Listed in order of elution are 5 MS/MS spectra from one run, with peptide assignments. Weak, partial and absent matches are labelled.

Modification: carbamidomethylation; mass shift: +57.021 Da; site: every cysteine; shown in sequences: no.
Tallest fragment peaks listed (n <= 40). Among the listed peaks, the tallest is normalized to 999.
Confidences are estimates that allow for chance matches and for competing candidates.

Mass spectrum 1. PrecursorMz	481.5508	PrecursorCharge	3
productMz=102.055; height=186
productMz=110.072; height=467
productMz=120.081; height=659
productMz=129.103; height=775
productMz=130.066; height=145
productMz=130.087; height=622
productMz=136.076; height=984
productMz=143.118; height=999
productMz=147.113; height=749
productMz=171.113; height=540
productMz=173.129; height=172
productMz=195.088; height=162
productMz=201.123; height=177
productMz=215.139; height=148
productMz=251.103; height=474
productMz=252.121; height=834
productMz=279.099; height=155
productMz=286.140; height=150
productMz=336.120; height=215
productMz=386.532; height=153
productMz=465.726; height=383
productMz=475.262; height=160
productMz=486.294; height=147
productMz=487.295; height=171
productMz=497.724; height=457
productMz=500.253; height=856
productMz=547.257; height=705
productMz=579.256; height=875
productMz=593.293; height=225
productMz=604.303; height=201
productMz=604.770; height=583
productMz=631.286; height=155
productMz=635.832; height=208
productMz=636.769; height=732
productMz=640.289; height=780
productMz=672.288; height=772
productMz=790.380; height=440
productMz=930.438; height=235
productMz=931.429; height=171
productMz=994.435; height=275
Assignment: VADYGM[+15.9949]WERGDK
Confidence in the match: near certain
Alternative assignments: nothing close
Share of listed intensity explained: 72% | From protein: Phosphorylase b kinase regulatory subunit alpha, liver isoform (PHKA2, P46019) | Observed mass: 1441.631 Da
Annotation:
productMz=102.055; height=186; annotation=imm E
productMz=110.072; height=467; annotation=n/a
productMz=120.081; height=659; annotation=n/a
productMz=129.103; height=775; annotation=y1-18
productMz=130.066; height=145; annotation=n/a
productMz=130.087; height=622; annotation=y1-17
productMz=136.076; height=984; annotation=imm Y
productMz=143.118; height=999; annotation=a2
productMz=147.113; height=749; annotation=y1
productMz=171.113; height=540; annotation=b2
productMz=173.129; height=172; annotation=n/a
productMz=195.088; height=162; annotation=n/a
productMz=201.123; height=177; annotation=n/a
productMz=215.139; height=148; annotation=n/a
productMz=251.103; height=474; annotation=int(DY-28)
productMz=252.121; height=834; annotation=n/a
productMz=279.099; height=155; annotation=int(DY)
productMz=286.140; height=150; annotation=b3
productMz=336.120; height=215; annotation=int(DYG)
productMz=386.532; height=153; annotation=n/a
productMz=465.726; height=383; annotation=y8-64^2
productMz=475.262; height=160; annotation=y4
productMz=486.294; height=147; annotation=n/a
productMz=487.295; height=171; annotation=n/a
productMz=497.724; height=457; annotation=y8^2
productMz=500.253; height=856; annotation=n/a
productMz=547.257; height=705; annotation=y9-64^2
productMz=579.256; height=875; annotation=y9^2
productMz=593.293; height=225; annotation=n/a
productMz=604.303; height=201; annotation=y5
productMz=604.770; height=583; annotation=y10-64^2
productMz=631.286; height=155; annotation=n/a
productMz=635.832; height=208; annotation=n/a
productMz=636.769; height=732; annotation=y10^2
productMz=640.289; height=780; annotation=y11-64^2
productMz=672.288; height=772; annotation=y11^2
productMz=790.380; height=440; annotation=y6
productMz=930.438; height=235; annotation=y8-64
productMz=931.429; height=171; annotation=n/a
productMz=994.435; height=275; annotation=y8

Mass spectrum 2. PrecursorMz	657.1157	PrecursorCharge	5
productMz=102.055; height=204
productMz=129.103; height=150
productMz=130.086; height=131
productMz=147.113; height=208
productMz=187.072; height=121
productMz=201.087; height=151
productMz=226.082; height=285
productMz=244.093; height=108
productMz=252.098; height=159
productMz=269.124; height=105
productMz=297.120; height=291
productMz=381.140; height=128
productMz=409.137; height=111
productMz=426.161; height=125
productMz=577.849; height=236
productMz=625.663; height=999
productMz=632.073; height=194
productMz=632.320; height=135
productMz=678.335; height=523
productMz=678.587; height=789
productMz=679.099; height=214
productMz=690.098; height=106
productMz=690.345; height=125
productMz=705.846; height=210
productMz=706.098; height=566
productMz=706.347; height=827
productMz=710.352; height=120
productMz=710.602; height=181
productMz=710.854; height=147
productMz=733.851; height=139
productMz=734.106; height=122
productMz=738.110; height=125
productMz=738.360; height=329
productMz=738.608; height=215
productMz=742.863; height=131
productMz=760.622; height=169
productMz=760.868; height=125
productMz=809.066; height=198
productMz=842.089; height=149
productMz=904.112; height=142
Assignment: ENAEQGEVDM[+15.9949]ESHRNANAEPAVQRTLLEK
Confidence in the match: toss-up
Alternative assignments: nothing close
Observed mass: 3280.542 Da
Annotation:
productMz=102.055; height=204; annotation=a1
productMz=129.103; height=150; annotation=y1-18
productMz=130.086; height=131; annotation=y1-17
productMz=147.113; height=208; annotation=y1
productMz=187.072; height=121; annotation=n/a
productMz=201.087; height=151; annotation=n/a
productMz=226.082; height=285; annotation=b2-18
productMz=244.093; height=108; annotation=b2
productMz=252.098; height=159; annotation=n/a
productMz=269.124; height=105; annotation=n/a
productMz=297.120; height=291; annotation=b3-18
productMz=381.140; height=128; annotation=n/a
productMz=409.137; height=111; annotation=n/a
productMz=426.161; height=125; annotation=b4-18
productMz=577.849; height=236; annotation=y10^2
productMz=625.663; height=999; annotation=n/a
productMz=632.073; height=194; annotation=n/a
productMz=632.320; height=135; annotation=n/a
productMz=678.335; height=523; annotation=n/a
productMz=678.587; height=789; annotation=n/a
productMz=679.099; height=214; annotation=n/a
productMz=690.098; height=106; annotation=n/a
productMz=690.345; height=125; annotation=n/a
productMz=705.846; height=210; annotation=n/a
productMz=706.098; height=566; annotation=n/a
productMz=706.347; height=827; annotation=n/a
productMz=710.352; height=120; annotation=n/a
productMz=710.602; height=181; annotation=n/a
productMz=710.854; height=147; annotation=n/a
productMz=733.851; height=139; annotation=n/a
productMz=734.106; height=122; annotation=n/a
productMz=738.110; height=125; annotation=n/a
productMz=738.360; height=329; annotation=n/a
productMz=738.608; height=215; annotation=n/a
productMz=742.863; height=131; annotation=n/a
productMz=760.622; height=169; annotation=n/a
productMz=760.868; height=125; annotation=n/a
productMz=809.066; height=198; annotation=y21^3
productMz=842.089; height=149; annotation=y22^3
productMz=904.112; height=142; annotation=y24^3

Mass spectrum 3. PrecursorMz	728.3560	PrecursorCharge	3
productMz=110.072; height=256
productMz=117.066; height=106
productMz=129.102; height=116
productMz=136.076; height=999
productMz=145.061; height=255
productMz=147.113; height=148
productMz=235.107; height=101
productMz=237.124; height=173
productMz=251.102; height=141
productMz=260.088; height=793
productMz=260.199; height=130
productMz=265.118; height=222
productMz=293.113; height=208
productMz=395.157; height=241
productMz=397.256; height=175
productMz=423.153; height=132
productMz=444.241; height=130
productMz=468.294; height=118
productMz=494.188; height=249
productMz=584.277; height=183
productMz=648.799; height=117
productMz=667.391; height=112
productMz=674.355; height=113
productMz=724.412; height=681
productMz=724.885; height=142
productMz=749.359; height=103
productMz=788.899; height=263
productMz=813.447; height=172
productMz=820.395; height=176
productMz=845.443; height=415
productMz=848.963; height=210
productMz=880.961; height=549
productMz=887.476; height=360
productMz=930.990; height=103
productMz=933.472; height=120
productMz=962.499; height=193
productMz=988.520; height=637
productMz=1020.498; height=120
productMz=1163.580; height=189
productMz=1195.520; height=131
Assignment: SGDYALERM[+15.9949]GVTYGAQAHLK
Confidence in the match: near certain
Alternative assignments: nothing close
Share of listed intensity explained: 82% | From protein: Sarcosine dehydrogenase, mitochondrial (SARDH, Q9UL12) | Observed mass: 2182.046 Da
Annotation:
productMz=110.072; height=256; annotation=imm H
productMz=117.066; height=106; annotation=a2
productMz=129.102; height=116; annotation=y1-18
productMz=136.076; height=999; annotation=imm Y
productMz=145.061; height=255; annotation=b2
productMz=147.113; height=148; annotation=y1
productMz=235.107; height=101; annotation=int(YA)
productMz=237.124; height=173; annotation=int(TY-28)
productMz=251.102; height=141; annotation=n/a
productMz=260.088; height=793; annotation=b3
productMz=260.199; height=130; annotation=y2
productMz=265.118; height=222; annotation=int(TY)
productMz=293.113; height=208; annotation=n/a
productMz=395.157; height=241; annotation=a4
productMz=397.256; height=175; annotation=y3
productMz=423.153; height=132; annotation=b4
productMz=444.241; height=130; annotation=y8^2
productMz=468.294; height=118; annotation=y4
productMz=494.188; height=249; annotation=b5
productMz=584.277; height=183; annotation=n/a
productMz=648.799; height=117; annotation=b12^2
productMz=667.391; height=112; annotation=y6
productMz=674.355; height=113; annotation=n/a
productMz=724.412; height=681; annotation=y7
productMz=724.885; height=142; annotation=n/a
productMz=749.359; height=103; annotation=n/a
productMz=788.899; height=263; annotation=y14^2
productMz=813.447; height=172; annotation=y15-64^2
productMz=820.395; height=176; annotation=n/a
productMz=845.443; height=415; annotation=y15^2
productMz=848.963; height=210; annotation=y16-64^2
productMz=880.961; height=549; annotation=y16^2
productMz=887.476; height=360; annotation=y8
productMz=930.990; height=103; annotation=n/a
productMz=933.472; height=120; annotation=n/a
productMz=962.499; height=193; annotation=y17^2
productMz=988.520; height=637; annotation=y9
productMz=1020.498; height=120; annotation=n/a
productMz=1163.580; height=189; annotation=n/a
productMz=1195.520; height=131; annotation=n/a

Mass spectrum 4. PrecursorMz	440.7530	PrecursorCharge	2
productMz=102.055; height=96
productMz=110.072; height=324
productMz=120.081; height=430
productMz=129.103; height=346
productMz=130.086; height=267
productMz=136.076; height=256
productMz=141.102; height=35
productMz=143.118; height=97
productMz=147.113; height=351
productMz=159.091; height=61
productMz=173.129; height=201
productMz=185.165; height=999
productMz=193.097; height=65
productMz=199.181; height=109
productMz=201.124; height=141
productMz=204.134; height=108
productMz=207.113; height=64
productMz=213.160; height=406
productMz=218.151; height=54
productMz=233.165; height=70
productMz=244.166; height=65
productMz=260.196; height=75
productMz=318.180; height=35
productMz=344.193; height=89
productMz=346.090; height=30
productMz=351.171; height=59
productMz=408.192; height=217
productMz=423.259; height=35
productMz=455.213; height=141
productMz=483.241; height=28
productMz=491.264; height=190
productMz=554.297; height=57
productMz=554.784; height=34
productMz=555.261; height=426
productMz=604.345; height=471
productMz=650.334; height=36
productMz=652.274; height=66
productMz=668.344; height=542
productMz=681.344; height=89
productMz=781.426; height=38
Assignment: VIIFGM[+15.9949]GK
Confidence in the match: near certain
Alternative assignments: nothing close
Share of listed intensity explained: 69% | From protein: Cytochrome P450 1A1 (CYP1A1, P04798) | Observed mass: 879.491 Da
Annotation:
productMz=102.055; height=96; annotation=n/a
productMz=110.072; height=324; annotation=n/a
productMz=120.081; height=430; annotation=imm F
productMz=129.103; height=346; annotation=y1-18
productMz=130.086; height=267; annotation=y1-17
productMz=136.076; height=256; annotation=n/a
productMz=141.102; height=35; annotation=n/a
productMz=143.118; height=97; annotation=n/a
productMz=147.113; height=351; annotation=y1
productMz=159.091; height=61; annotation=n/a
productMz=173.129; height=201; annotation=n/a
productMz=185.165; height=999; annotation=a2
productMz=193.097; height=65; annotation=n/a
productMz=199.181; height=109; annotation=n/a
productMz=201.124; height=141; annotation=n/a
productMz=204.134; height=108; annotation=y2
productMz=207.113; height=64; annotation=n/a
productMz=213.160; height=406; annotation=b2
productMz=218.151; height=54; annotation=n/a
productMz=233.165; height=70; annotation=n/a
productMz=244.166; height=65; annotation=n/a
productMz=260.196; height=75; annotation=n/a
productMz=318.180; height=35; annotation=int(IFG)
productMz=344.193; height=89; annotation=y4-64
productMz=346.090; height=30; annotation=n/a
productMz=351.171; height=59; annotation=y3
productMz=408.192; height=217; annotation=y4
productMz=423.259; height=35; annotation=n/a
productMz=455.213; height=141; annotation=n/a
productMz=483.241; height=28; annotation=n/a
productMz=491.264; height=190; annotation=y5-64
productMz=554.297; height=57; annotation=n/a
productMz=554.784; height=34; annotation=n/a
productMz=555.261; height=426; annotation=y5
productMz=604.345; height=471; annotation=y6-64
productMz=650.334; height=36; annotation=n/a
productMz=652.274; height=66; annotation=n/a
productMz=668.344; height=542; annotation=y6
productMz=681.344; height=89; annotation=n/a
productMz=781.426; height=38; annotation=y7

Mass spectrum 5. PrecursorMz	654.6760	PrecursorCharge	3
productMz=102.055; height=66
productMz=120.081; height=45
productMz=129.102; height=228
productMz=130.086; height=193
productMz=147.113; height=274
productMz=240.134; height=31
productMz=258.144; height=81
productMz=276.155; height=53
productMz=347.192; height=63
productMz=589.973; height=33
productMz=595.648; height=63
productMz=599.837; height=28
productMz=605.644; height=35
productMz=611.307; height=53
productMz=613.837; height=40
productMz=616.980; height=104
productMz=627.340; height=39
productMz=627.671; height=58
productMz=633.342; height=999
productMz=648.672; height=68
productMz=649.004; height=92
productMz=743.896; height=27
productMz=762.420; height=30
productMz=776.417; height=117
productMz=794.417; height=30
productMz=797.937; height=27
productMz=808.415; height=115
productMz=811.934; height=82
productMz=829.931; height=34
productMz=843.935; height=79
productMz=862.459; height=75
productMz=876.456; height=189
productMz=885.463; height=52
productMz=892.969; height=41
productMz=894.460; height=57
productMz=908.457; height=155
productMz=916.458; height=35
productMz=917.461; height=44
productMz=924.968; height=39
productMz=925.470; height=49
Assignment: IPEAIRRNFELM[+15.9949]EAEK
Confidence in the match: near certain
Alternative assignments: nothing close
Share of listed intensity explained: 73% | From protein: Erlin-1 (ERLIN1, O75477) | Observed mass: 1961.006 Da
Annotation:
productMz=102.055; height=66; annotation=imm E
productMz=120.081; height=45; annotation=imm F
productMz=129.102; height=228; annotation=y1-18
productMz=130.086; height=193; annotation=y1-17
productMz=147.113; height=274; annotation=y1
productMz=240.134; height=31; annotation=n/a
productMz=258.144; height=81; annotation=y2-18
productMz=276.155; height=53; annotation=y2
productMz=347.192; height=63; annotation=y3
productMz=589.973; height=33; annotation=n/a
productMz=595.648; height=63; annotation=n/a
productMz=599.837; height=28; annotation=n/a
productMz=605.644; height=35; annotation=n/a
productMz=611.307; height=53; annotation=n/a
productMz=613.837; height=40; annotation=b10^2
productMz=616.980; height=104; annotation=y15^3
productMz=627.340; height=39; annotation=n/a
productMz=627.671; height=58; annotation=n/a
productMz=633.342; height=999; annotation=precursor-64^3
productMz=648.672; height=68; annotation=precursor-18^3
productMz=649.004; height=92; annotation=precursor-17^3
productMz=743.896; height=27; annotation=b12^2
productMz=762.420; height=30; annotation=n/a
productMz=776.417; height=117; annotation=n/a
productMz=794.417; height=30; annotation=n/a
productMz=797.937; height=27; annotation=n/a
productMz=808.415; height=115; annotation=b13^2
productMz=811.934; height=82; annotation=n/a
productMz=829.931; height=34; annotation=n/a
productMz=843.935; height=79; annotation=b14^2
productMz=862.459; height=75; annotation=n/a
productMz=876.456; height=189; annotation=n/a
productMz=885.463; height=52; annotation=n/a
productMz=892.969; height=41; annotation=y15-64^2
productMz=894.460; height=57; annotation=n/a
productMz=908.457; height=155; annotation=b15^2
productMz=916.458; height=35; annotation=y15-17^2
productMz=917.461; height=44; annotation=n/a
productMz=924.968; height=39; annotation=y15^2
productMz=925.470; height=49; annotation=y15^2+i

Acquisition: Taxonomy: Homo sapiens. enzyme=trypsin. Fragmentation method: HCD.